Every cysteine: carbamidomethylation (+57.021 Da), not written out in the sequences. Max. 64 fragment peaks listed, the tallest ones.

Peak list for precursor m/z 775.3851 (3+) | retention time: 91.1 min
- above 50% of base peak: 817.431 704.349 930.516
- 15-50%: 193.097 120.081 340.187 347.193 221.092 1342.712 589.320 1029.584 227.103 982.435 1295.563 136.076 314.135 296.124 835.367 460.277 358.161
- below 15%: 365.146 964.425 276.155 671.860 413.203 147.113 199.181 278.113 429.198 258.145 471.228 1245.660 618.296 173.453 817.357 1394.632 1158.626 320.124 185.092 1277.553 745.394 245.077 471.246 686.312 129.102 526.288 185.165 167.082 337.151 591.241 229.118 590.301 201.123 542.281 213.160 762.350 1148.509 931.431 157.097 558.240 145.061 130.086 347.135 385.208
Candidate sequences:
1) GYGSPEIMFPSEVLIDELAEK | near certain
Formula: C105H162N22O35S
Error: +1.8 ppm
Explained intensity: 94%
Bond coverage: 17 of 20
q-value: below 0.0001
Protein: Aldehyde oxidoreductase (SMUL_2101, A0AA86AMD8)
Species: Sulfurospirillum multivorans
Observed mass: 2323.133 Da
Stretches of unproven order: G1-Y2, P5-E6, I7-M8
Fragment ions: 120.081 -> immonium F, 129.102 -> y1-H2O, 130.086 -> y1-NH3, 136.076 -> immonium Y, 145.061 -> int. GS, 147.113 -> y1, 157.097 -> int. SP-CO, 167.082 -> int. SP-H2O, 185.092 -> int. SP, 185.165 -> int. VL-CO, 193.097 -> a2, 201.123 -> int. EV-CO, 213.160 -> int. VL, 221.092 -> b2, 227.103 -> int. PE, 229.118 -> int. EV, 245.077 -> int. DE, 258.145 -> y2-H2O, 276.155 -> y2, 278.113 -> b3, 296.124 -> int. SPE-H2O, 314.135 -> int. SPE, 337.151 -> a4, 340.187 -> int. PEI, 347.135 -> b4-H2O, 347.193 -> y3, 358.161 -> int. IDE, 365.146 -> b4, 413.203 -> int. PSEV, 429.198 -> int. DELA, 460.277 -> y4, 471.228 -> int. PEIM, 471.246 -> int. LIDE, 526.288 -> int. PSEVL, 589.320 -> y5, 591.241 -> b6, 618.296 -> int. PEIMF, 671.860 -> y12++, 686.312 -> b7-H2O, 704.349 -> y6, 745.394 -> y13++, 817.357 -> b8-H2O, 817.431 -> y7, 835.367 -> b8, 930.516 -> y8, 964.425 -> b9-H2O, 982.435 -> b9, 1029.584 -> y9, 1148.509 -> b11-H2O, 1158.626 -> y10, 1245.660 -> y11, 1277.553 -> b12-H2O, 1295.563 -> b12, 1342.712 -> y12, 1394.632 -> b13

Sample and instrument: Organisms in this study: Sulfurospirillum multivorans and Sulfurospirillum cavolei NBRC 109482. Recorded for this sample: material: cells; extract: crude extract, short SDS gel cleanup. enzyme=trypsin. The spectra come from Orbitrap Fusion, and fragmentation was by HCD.